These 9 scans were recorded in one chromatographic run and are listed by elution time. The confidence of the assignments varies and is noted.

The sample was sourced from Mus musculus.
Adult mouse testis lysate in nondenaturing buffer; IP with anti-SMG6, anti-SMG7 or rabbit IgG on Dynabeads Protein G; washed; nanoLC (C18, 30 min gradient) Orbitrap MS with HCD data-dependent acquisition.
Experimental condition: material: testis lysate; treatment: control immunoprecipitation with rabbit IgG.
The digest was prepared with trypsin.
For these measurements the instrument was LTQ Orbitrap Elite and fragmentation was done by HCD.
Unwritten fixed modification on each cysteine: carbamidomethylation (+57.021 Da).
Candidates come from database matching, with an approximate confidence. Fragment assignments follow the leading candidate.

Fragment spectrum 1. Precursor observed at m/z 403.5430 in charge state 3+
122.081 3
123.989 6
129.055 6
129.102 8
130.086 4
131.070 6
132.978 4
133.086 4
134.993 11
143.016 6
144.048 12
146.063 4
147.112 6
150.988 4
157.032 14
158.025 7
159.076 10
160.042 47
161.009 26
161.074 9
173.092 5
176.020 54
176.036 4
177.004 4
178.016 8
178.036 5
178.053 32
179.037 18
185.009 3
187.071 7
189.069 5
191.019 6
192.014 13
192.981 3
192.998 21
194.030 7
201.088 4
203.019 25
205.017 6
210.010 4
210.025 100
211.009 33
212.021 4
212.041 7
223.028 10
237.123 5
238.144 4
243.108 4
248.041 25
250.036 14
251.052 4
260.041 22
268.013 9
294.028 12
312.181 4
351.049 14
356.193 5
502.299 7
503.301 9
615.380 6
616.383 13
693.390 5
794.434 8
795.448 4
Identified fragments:
129.102	y1-H2O
130.086	y1-NH3
147.112	y1
693.390	y6
794.434	y7
Match: VDAETAEKAFK (50%); alternatively other (50%)

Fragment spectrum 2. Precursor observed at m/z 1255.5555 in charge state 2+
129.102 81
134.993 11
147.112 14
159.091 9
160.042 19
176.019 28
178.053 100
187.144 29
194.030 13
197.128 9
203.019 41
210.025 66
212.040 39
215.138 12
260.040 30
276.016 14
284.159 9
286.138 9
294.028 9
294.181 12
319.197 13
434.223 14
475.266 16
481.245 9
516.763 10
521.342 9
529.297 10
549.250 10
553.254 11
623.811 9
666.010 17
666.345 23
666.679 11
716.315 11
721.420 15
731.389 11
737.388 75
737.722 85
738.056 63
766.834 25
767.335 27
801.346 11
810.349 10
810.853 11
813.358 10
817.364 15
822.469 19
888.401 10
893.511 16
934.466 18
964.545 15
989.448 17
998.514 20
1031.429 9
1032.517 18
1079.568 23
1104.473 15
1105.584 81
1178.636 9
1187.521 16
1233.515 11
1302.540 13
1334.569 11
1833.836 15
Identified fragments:
129.102	y1-H2O
147.112	y1
159.091	imm. W
319.197	y3
434.223	y4
475.266	b4
549.250	y5
813.358	y7
1031.429	y8
1187.521	y10
1302.540	y11
Match: AFKQYANDNGVDGVW(diox)TYDDATK (40%); alternatively other (60%)

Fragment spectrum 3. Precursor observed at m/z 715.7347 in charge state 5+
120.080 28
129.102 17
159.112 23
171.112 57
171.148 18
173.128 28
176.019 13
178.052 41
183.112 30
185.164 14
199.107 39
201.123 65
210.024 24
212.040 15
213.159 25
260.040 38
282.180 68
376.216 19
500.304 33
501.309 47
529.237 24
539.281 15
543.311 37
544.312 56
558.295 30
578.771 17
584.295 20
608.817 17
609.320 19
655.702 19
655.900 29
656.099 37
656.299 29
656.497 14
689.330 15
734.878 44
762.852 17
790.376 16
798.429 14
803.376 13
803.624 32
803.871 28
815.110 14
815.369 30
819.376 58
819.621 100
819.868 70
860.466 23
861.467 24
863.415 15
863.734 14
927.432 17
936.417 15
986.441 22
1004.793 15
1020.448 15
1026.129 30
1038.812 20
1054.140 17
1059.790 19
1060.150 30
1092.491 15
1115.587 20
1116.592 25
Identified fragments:
120.080	imm. F
129.102	y1-H2O
173.128	a2
183.112	b2-H2O
201.123	b2
282.180	b3-H2O
376.216	y3
539.281	y4
584.295	b10-NH3^2+
655.702	y27^5+
655.900	y27^5+ iso1
656.099	y27^5+ iso2
656.299	y27^5+ iso3
689.330	y11^2+
762.852	y12^2+
790.376	y6
803.376	y13-H2O^2+
803.871	y13-NH3^2+
927.432	y7
986.441	y16^2+
1026.129	y25^3+
Match: LSVPTSEWQRGDVFTCSVM(ox)HEALHNHYTQK via the M+1 peak (50%); alternatively LSVPTSEWQ(deam)RGDVFTCSVM(ox)HEALHNHYTQK (30%); alternatively other (20%)
Either deamidation, or the instrument picked a heavier isotope.

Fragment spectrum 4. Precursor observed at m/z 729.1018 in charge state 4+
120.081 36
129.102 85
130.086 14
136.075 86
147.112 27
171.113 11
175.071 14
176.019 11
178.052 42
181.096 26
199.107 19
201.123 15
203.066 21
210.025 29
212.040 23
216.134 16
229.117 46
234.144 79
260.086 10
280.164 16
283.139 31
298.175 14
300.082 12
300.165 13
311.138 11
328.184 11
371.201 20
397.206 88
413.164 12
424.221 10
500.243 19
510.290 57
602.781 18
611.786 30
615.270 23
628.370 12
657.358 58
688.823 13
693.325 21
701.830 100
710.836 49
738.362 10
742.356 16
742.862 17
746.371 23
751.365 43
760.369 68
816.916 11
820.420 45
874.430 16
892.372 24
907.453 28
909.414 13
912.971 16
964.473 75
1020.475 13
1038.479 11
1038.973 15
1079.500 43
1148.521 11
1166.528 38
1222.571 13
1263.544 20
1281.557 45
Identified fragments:
120.081	imm. F
129.102	y1-H2O
130.086	y1-NH3
136.075	imm. Y
147.112	y1
260.086	SDG internal
283.139	b3-NH3
300.165	b3
328.184	VLD internal
371.201	b4
424.221	y3
500.243	b5
602.781	b11-H2O^2+
611.786	b11^2+
615.270	b6
892.372	b8
1020.475	b9
1222.571	b11
Match: NGKAEDNYKTTPAVLDSDGSYFLYNK via the M+3 peak (90%)

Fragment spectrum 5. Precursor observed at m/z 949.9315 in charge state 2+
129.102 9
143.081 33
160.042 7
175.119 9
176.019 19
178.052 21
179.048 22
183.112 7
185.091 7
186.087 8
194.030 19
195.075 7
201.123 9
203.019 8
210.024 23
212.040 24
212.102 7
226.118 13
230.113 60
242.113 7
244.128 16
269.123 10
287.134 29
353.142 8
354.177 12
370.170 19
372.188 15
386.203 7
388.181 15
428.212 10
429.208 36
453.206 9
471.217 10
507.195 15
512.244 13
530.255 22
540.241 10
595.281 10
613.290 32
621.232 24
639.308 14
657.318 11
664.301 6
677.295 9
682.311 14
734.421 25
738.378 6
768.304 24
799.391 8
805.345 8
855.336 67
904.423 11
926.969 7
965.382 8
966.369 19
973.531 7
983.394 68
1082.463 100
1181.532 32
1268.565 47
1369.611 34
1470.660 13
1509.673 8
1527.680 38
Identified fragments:
143.081	b1
179.048	y1
186.087	QG internal
212.102	TQ-H2O internal
226.118	b2-H2O
230.113	TQ internal
244.128	b2
269.123	TQG-H2O internal
287.134	TQG internal
354.177	b3-H2O
372.188	b3
388.181	TQGT internal
429.208	b4
507.195	y4
512.244	b5-H2O
530.255	b5
613.290	b6-H2O
621.232	y5
768.304	y6
799.391	b8-H2O
855.336	y7
965.382	y8-H2O
966.369	y8-NH3
983.394	y8
1082.463	y9
1181.532	y10
1268.565	y11
1369.611	y12
1470.660	y13
1509.673	y14-H2O
1527.680	y14
Match: (carb)-VTQGTTSVVQSFNRGDC (90%)

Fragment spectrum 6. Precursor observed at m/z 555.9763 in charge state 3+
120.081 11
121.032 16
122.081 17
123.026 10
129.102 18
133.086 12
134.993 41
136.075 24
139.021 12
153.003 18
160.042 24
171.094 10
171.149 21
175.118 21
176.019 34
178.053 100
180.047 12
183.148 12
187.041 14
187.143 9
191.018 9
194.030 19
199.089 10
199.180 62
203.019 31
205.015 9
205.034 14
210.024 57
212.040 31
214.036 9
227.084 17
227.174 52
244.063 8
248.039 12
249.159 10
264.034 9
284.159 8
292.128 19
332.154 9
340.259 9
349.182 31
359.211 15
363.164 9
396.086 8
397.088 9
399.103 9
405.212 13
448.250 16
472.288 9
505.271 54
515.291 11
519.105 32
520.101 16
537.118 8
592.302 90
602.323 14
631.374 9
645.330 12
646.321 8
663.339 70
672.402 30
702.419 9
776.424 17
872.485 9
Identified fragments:
136.075	imm. Y
175.118	y1
199.180	a2
227.174	b2
332.154	y3-NH3
340.259	b3
349.182	y3
363.164	YQA internal
405.212	IYQ internal
448.250	y4
505.271	y5
592.302	y6
631.374	b5
645.330	y7-H2O
663.339	y7
702.419	b6
776.424	y8
872.485	b8-H2O
Match: LLIYQASTLASGVSSR (75%); alternatively other (25%)

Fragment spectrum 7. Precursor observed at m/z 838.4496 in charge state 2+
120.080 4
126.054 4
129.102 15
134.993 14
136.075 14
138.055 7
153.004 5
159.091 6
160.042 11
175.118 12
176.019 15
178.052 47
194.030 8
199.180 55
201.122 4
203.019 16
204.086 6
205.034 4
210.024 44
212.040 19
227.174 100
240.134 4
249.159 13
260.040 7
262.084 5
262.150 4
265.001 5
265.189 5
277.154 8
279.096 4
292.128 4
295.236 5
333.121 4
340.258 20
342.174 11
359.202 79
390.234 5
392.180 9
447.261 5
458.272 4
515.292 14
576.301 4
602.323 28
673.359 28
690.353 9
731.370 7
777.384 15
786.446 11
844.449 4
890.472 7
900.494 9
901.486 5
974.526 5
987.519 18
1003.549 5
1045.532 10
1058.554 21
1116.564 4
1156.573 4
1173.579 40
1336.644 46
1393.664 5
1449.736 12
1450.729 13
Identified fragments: -
Match: none found

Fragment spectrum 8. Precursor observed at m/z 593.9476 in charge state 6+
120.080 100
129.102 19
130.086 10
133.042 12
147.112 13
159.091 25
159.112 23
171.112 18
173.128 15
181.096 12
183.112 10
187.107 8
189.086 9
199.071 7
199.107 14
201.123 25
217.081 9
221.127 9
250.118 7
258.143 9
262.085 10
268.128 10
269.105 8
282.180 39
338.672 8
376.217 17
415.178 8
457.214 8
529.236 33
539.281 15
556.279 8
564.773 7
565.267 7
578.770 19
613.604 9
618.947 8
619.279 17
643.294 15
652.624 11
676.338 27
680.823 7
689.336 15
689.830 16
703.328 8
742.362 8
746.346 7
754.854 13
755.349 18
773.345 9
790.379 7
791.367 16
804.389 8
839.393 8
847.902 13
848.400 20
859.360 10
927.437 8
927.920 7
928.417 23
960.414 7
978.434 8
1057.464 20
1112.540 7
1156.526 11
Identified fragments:
120.080	imm. F
129.102	y1-H2O
130.086	y1-NH3
133.042	imm. C(cam)
147.112	y1
159.091	imm. W
159.112	SV-CO internal
171.112	PT-CO internal
173.128	a2
181.096	PT-H2O internal
183.112	b2-H2O
187.107	SV internal
189.086	TS internal
199.071	SE-H2O internal
199.107	PT internal
201.123	b2
217.081	SE internal
258.143	y2-NH3
262.085	TC internal
269.105	MH internal
282.180	b3-H2O
338.672	y5^2+
376.217	y3
415.178	PTSE internal
539.281	y4
556.279	y9^2+
618.947	y15^3+
619.279	y15^3+ iso1
652.624	y16^3+
676.338	y5
680.823	y11-NH3^2+
689.336	y11^2+
746.346	y12-NH3^2+
754.854	y12^2+
790.379	y6
804.389	y13^2+
839.393	y14-NH3^2+
847.902	y14^2+
848.400	y14^2+ iso1
927.437	y7
927.920	y15^2+
978.434	y16^2+
Match: LSVPTSEWQ(deam)RGDVFTCSVMHEALHNHYTQK (35%); alternatively LSVPTSEWQRGDVFTCSVMHEALHNHYTQK via the M+1 peak (35%); alternatively other (30%)

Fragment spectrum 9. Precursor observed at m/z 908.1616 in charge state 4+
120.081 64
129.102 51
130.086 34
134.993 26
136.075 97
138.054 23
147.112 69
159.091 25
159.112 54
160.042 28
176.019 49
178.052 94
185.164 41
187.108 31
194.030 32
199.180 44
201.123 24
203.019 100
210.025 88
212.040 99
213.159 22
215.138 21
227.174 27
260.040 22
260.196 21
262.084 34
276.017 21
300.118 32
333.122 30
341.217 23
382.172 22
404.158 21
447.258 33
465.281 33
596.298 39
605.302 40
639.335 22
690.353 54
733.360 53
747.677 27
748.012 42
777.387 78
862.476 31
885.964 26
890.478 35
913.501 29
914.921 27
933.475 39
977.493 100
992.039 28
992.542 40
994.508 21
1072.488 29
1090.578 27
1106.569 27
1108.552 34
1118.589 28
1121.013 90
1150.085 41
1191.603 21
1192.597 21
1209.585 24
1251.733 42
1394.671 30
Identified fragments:
120.081	imm. F
129.102	y1-H2O
130.086	y1-NH3
136.075	imm. Y
147.112	y1
159.091	imm. W
159.112	a2
187.108	b2
300.118	PSD internal
747.677	y19^3+
748.012	y19^3+ iso1
914.921	y15^2+
1072.488	y18^2+
1121.013	y19^2+
Match: SVSLTCM(ox)INGFYPSDISVEW(diox)EKNGKAEDNYK (30%); alternatively other (70%)